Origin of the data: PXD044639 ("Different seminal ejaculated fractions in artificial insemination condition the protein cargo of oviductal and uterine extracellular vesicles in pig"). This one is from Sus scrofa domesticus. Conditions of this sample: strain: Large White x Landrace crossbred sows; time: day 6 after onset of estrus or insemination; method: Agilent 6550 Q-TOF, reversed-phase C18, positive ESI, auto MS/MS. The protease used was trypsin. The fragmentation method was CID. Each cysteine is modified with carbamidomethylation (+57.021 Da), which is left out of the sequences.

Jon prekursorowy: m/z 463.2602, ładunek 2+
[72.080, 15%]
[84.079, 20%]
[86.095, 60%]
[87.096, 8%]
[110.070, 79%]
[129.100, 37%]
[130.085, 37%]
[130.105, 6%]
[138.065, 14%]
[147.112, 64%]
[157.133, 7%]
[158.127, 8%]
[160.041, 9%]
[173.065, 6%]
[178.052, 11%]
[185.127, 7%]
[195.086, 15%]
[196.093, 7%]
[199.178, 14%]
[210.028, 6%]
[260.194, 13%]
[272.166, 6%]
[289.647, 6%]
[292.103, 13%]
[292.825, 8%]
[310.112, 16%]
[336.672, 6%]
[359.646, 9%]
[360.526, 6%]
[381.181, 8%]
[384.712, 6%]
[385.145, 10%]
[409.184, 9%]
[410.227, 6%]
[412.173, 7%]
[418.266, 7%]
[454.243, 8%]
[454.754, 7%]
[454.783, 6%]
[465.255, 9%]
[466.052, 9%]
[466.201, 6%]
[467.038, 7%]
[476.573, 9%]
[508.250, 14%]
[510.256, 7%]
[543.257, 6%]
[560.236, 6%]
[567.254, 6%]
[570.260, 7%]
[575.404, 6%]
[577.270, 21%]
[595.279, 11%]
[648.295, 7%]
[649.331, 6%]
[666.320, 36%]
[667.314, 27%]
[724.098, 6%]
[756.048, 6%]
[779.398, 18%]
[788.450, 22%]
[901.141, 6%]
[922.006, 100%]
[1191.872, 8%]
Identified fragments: y1 (147.11), y2 (260.19), y4 (418.27), y8 (788.45), b2 (195.09), b3 (310.11), b4 (409.18), b5 (508.25), b6 (595.28), b7 (666.32), b8 (779.40), y1-H2O (129.10), y1-NH3 (130.09), b3-H2O (292.10), b4-H2O++ (196.09), b6-H2O (577.27), b7-H2O (648.30), precursor-H2O++ (454.24), internal AI-CO (157.13), internal AI (185.13), Imm-V (72.08), Imm-K-NH3 (84.08), Imm-L/I (86.10), Imm-H (110.07), y1-H2O M+1 (130.11)
Best candidate: HGDVVSAIK (prob. 99%)
Modifications: none | Calculated monoisotopic mass: 924.5029 Da | Intensity explained: 58% | Bonds covered: 8 of 8 | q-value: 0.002 | Observed mass: 924.506 Da | Order not fixed by the main ion series: none